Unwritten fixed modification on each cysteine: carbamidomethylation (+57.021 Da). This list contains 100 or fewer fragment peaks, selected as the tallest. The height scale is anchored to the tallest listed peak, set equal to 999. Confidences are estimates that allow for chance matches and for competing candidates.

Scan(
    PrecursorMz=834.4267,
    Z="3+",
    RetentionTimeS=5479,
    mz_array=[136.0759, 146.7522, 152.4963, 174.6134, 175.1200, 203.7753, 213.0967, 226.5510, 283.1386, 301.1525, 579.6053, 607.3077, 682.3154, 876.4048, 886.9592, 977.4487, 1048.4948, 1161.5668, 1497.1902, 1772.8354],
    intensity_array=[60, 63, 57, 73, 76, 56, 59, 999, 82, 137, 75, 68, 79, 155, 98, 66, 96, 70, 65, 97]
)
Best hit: NSVISIDLSPAGSVLATGSGDWQAR, 0.90
Modifications: none | Theoretical neutral mass: 2500.2558 Da | Error: +1.0 ppm | Intensity explained: 31% | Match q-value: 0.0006 | Neutral mass: 2500.258 Da
Annotation: y1 = 175.1200, y8 = 876.4048, y9 = 977.4487, y10 = 1048.4948, y11 = 1161.5668, y18++ = 886.9592, b3 = 301.1525, b3-H2O = 283.1386

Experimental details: Material from Fomitopsis pinicola was analysed. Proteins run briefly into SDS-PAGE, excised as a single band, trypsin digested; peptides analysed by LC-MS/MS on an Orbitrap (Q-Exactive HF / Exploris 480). Protein cleavage by trypsin. Measurements were performed with Orbitrap Exploris 480 as the instrument.